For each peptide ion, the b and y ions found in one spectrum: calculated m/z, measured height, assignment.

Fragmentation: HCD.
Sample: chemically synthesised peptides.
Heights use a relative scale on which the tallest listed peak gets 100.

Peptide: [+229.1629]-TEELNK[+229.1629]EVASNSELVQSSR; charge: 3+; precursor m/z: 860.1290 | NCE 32
{651.869, 100%} [b7 2+] {701.403, 67%} [b8 2+] {736.922, 67%} [b9 2+]
{945.496, 67%} [b13 2+] {1002.039, 33%} [b14 2+] {1051.573, 33%} [b15 2+]
{1106.544, 33%} [y10] {1177.581, 33%} [y11] {1202.634, 33%} [b18 2+]

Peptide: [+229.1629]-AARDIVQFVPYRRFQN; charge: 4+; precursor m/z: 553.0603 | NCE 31
{133.061, 2%} [y1] {264.676, 3%} [b3 2+] {322.190, 10%} [b4 2+]
{428.266, 4%} [b6 2+] {490.757, 1%} [y7 2+] {492.295, 15%} [b7 2+]
{540.291, 1%} [y8 2+] {549.317, 100%} [b12 3+] {565.830, 22%} [b8 2+]
{601.351, 3%} [b13 3+] {613.825, 3%} [y9 2+] {615.364, 6%} [b9 2+]
{677.854, 6%} [y10 2+] {727.389, 3%} [y11 2+] {783.931, 3%} [y12 2+]
{841.444, 1%} [y13 2+]

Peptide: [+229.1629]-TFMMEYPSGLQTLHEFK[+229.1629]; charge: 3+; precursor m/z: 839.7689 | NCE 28
{331.218, 13%} [b1] {376.276, 27%} [y1] {395.226, 70%} [y4 2+]
{451.768, 21%} [y5 2+] {502.292, 24%} [y6 2+] {523.344, 55%} [y2]
{566.322, 16%} [y7 2+] {609.327, 10%} [b3] {651.374, 14%} [y9 2+]
{652.387, 70%} [y3] {740.367, 11%} [b4] {743.417, 44%} [y11 2+]
{789.446, 100%} [y4] {824.948, 22%} [y12 2+] {869.410, 52%} [b5]
{902.530, 20%} [y5] {933.460, 41%} [b14 2+] {997.981, 46%} [b15 2+]
{1003.577, 25%} [y6] {1032.473, 78%} [b6] {1071.516, 9%} [b16 2+]
{1131.636, 12%} [y7] {1273.579, 15%} [b9] {1386.663, 17%} [b10]

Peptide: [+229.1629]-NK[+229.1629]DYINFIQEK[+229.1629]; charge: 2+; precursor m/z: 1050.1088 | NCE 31
{344.213, 9%} [b1] {376.276, 100%} [y1] {505.318, 44%} [y2]
{603.848, 8%} [b6 2+] {633.377, 53%} [y3] {677.382, 14%} [b7 2+]
{701.471, 14%} [b2] {733.924, 9%} [b8 2+] {746.461, 20%} [y4]
{797.953, 13%} [b9 2+] {816.498, 97%} [b3] {862.475, 16%} [b10 2+]
{878.506, 19%} [y10 2+] {893.529, 16%} [y5] {979.561, 25%} [b4]
{1007.572, 37%} [y6] {1092.645, 31%} [b5] {1120.656, 11%} [y7]
{1206.688, 27%} [b6] {1283.720, 62%} [y8] {1353.757, 28%} [b7]
{1398.747, 16%} [y9] {1466.841, 27%} [b8] {1594.899, 15%} [b9]
{1723.942, 17%} [b10]

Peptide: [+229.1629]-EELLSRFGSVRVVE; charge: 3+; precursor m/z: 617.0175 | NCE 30
{148.060, 37%} [y1] {247.129, 29%} [y2] {359.213, 18%} [b1]
{479.282, 88%} [b6 2+] {488.255, 61%} [b2] {601.339, 100%} [b3]
{624.843, 18%} [b9 2+] {674.377, 27%} [b10 2+] {681.399, 76%} [y12 2+]
{688.399, 27%} [y6] {714.424, 55%} [b4] {745.420, 67%} [y7]
{745.920, 33%} [y13 2+] {892.489, 71%} [y8]

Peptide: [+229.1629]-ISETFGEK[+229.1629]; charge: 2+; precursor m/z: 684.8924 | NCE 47
{343.254, 100%} [b1] {376.276, 80%} [y1] {430.286, 59%} [b2]
{505.318, 15%} [y2] {559.329, 63%} [b3] {562.340, 35%} [y3]
{660.377, 26%} [b4] {709.408, 17%} [y4] {807.445, 6%} [b5]
{810.456, 10%} [y5] {864.466, 8%} [b6] {939.498, 1%} [y6]
{993.509, 3%} [b7] {1026.531, 6%} [y7]

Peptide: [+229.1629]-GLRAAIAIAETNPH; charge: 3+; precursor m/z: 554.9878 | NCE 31
{156.077, 24%} [y1] {253.130, 57%} [y2] {278.692, 2%} [b3 2+]
{349.729, 2%} [b5 2+] {406.271, 2%} [b6 2+] {441.790, 5%} [b7 2+]
{468.220, 3%} [y4] {498.332, 11%} [b8 2+] {533.850, 15%} [b9 2+]
{597.263, 1%} [y5] {598.372, 33%} [b10 2+] {648.896, 34%} [b11 2+]
{668.300, 3%} [y6] {705.917, 100%} [b12 2+] {781.384, 1%} [y7]
{852.421, 1%} [y8] {882.572, 1%} [b7] {995.656, 2%} [b8]
{1066.693, 1%} [b9] {1195.736, 1%} [b10]

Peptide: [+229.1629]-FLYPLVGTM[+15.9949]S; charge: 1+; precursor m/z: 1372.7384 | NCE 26
{377.239, 7%} [b1] {411.154, 1%} [y4] {490.323, 25%} [b2]
{510.223, 4%} [y5] {653.386, 100%} [b3] {720.360, 44%} [y7]
{750.439, 5%} [b4] {863.523, 44%} [b5] {883.423, 13%} [y8]
{962.591, 91%} [b6] {996.507, 3%} [y9] {1019.613, 19%} [b7]
{1120.660, 21%} [b8] {1267.696, 11%} [b9]

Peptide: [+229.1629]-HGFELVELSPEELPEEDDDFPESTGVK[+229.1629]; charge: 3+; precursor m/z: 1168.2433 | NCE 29
{350.684, 4%} [b4 2+] {367.229, 5%} [b1] {376.276, 24%} [y1]
{407.226, 12%} [b5 2+] {424.251, 2%} [b2] {456.761, 8%} [b6 2+]
{473.774, 9%} [y7 2+] {475.344, 5%} [y2] {521.282, 33%} [b7 2+]
{532.366, 19%} [y3] {547.308, 3%} [y8 2+] {571.319, 3%} [b3]
{577.824, 11%} [b8 2+] {621.340, 12%} [b9 2+] {633.413, 13%} [y4]
{669.866, 2%} [b10 2+] {700.362, 12%} [b4] {720.445, 21%} [y5]
{734.388, 7%} [b11 2+] {798.909, 19%} [b12 2+] {813.446, 23%} [b5]
{849.488, 7%} [y6] {855.451, 3%} [b13 2+] {897.418, 25%} [y14 2+]
{912.514, 30%} [b6] {946.541, 100%} [y7] {953.960, 5%} [y15 2+]
{1041.557, 37%} [b7] {1093.609, 23%} [y8] {1131.529, 6%} [y18 2+]
{1154.641, 41%} [b8] {1208.636, 13%} [y9] {1241.673, 61%} [b9]
{1279.095, 2%} [b20 2+] {1323.663, 9%} [y10] {1438.690, 11%} [y11]
{1467.768, 5%} [b11] {1567.733, 5%} [y12] {1568.750, 5%} [y26 2+]
{1596.811, 16%} [b12] {1696.775, 3%} [y13] {1709.895, 23%} [b13]
{1793.828, 40%} [y14] {1906.912, 2%} [y15]

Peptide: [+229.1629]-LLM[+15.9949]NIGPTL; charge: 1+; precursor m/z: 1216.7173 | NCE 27
{330.202, 3%} [y3] {343.254, 11%} [b1] {387.224, 4%} [y4]
{456.338, 22%} [b2] {500.308, 2%} [y5] {603.374, 20%} [b3]
{614.351, 2%} [y6] {717.417, 38%} [b4] {761.386, 3%} [y7]
{830.501, 100%} [b5] {874.470, 4%} [y8] {887.522, 49%} [b6]
{984.575, 1%} [b7] {1085.623, 17%} [b8]

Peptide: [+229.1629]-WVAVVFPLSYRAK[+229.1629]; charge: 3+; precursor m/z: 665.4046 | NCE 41
{302.211, 3%} [y3 2+] {376.276, 28%} [y1] {383.742, 6%} [y4 2+]
{416.250, 75%} [b1] {427.258, 4%} [y5 2+] {447.313, 34%} [y2]
{515.318, 46%} [b2] {532.327, 29%} [y7 2+] {586.355, 85%} [b3]
{603.414, 3%} [y3] {605.861, 21%} [y8 2+] {655.395, 15%} [y9 2+]
{685.423, 100%} [b4] {704.929, 13%} [y10 2+] {740.448, 25%} [y11 2+]
{766.477, 5%} [y4] {774.450, 4%} [b11 2+] {784.492, 65%} [b5]
{789.982, 20%} [y12 2+] {809.969, 2%} [b12 2+] {853.509, 10%} [y5]
{931.560, 30%} [b6] {966.593, 9%} [y6] {1028.613, 2%} [b7]
{1063.646, 87%} [y7] {1210.715, 53%} [y8] {1309.783, 35%} [y9]
{1391.792, 3%} [b10] {1408.851, 15%} [y10] {1479.889, 20%} [y11]
{1578.957, 7%} [y12]

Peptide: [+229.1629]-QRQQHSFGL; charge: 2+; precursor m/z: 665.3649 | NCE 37
{132.102, 3%} [y1] {189.123, 9%} [y2] {336.192, 4%} [y3]
{358.229, 10%} [b1] {385.727, 21%} [b4 2+] {454.257, 70%} [b5 2+]
{497.773, 100%} [b6 2+] {514.330, 14%} [b2] {560.283, 15%} [y5]
{571.307, 37%} [b7 2+] {599.818, 41%} [b8 2+] {642.388, 17%} [b3]
{770.447, 22%} [b4] {907.506, 11%} [b5] {972.501, 8%} [y8]
{994.538, 3%} [b6]